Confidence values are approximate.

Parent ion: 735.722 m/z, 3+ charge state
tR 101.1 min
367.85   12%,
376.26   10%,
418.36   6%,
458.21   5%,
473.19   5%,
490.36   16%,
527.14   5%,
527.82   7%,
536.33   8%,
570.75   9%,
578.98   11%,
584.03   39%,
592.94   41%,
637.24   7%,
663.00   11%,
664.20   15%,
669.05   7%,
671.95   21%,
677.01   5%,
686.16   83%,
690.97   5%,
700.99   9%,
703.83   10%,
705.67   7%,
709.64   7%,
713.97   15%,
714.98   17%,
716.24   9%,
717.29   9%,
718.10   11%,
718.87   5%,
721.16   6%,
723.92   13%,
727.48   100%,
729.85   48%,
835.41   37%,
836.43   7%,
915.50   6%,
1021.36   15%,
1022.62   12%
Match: (+229.16)-LDGHTGC(+57.02)TLWTPFNK(+229.16) [99%]
Modifications: a TMT 6/10/11-plex tag on the N-terminus, carbamidomethylation on C7 and a TMT 6/10/11-plex tag on K15
Elemental formula: C94[13C]8H155N23[15N]2O27S
Share of listed intensity explained: 46%
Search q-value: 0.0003
Neutral mass: 2204.144 Da
Order taken from the database: L1-D2, G3-T8
Interpreted peaks:
367.85   12% (y4(2+)),
376.26   10% (y1),
418.36   6% (y5(2+)),
458.21   5% (b2),
473.19   5% (y2-17),
490.36   16% (y2),
527.14   5% (?),
527.82   7% (?),
536.33   8% (b8(2+)),
570.75   9% (?),
578.98   11% (?),
584.03   39% (?),
592.94   41% (b9(2+)),
637.24   7% (y3),
663.00   11% (?),
664.20   15% (?),
669.05   7% (?),
671.95   21% (?),
677.01   5% (b10-18(2+)),
686.16   83% (b10(2+)),
690.97   5% (?),
700.99   9% (?),
703.83   10% (?),
705.67   7% (?),
709.64   7% (?),
713.97   15% (?),
714.98   17% (?),
716.24   9% (?),
717.29   9% (?),
718.10   11% (?),
718.87   5% (?),
721.16   6% (?),
723.92   13% (?),
727.48   100% (?),
729.85   48% (precursor-18(3+)),
835.41   37% (y5),
836.43   7% (y5 iso1),
915.50   6% (b14(2+)),
1021.36   15% (y6),
1022.62   12% (?)

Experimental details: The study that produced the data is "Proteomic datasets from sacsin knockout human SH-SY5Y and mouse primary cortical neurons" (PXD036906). Organism of origin: Mus musculus. Enzymatic digestion was performed using trypsin. Method used for fragmentation: CID. MS2 resolution: low (0.5 m/z tolerance).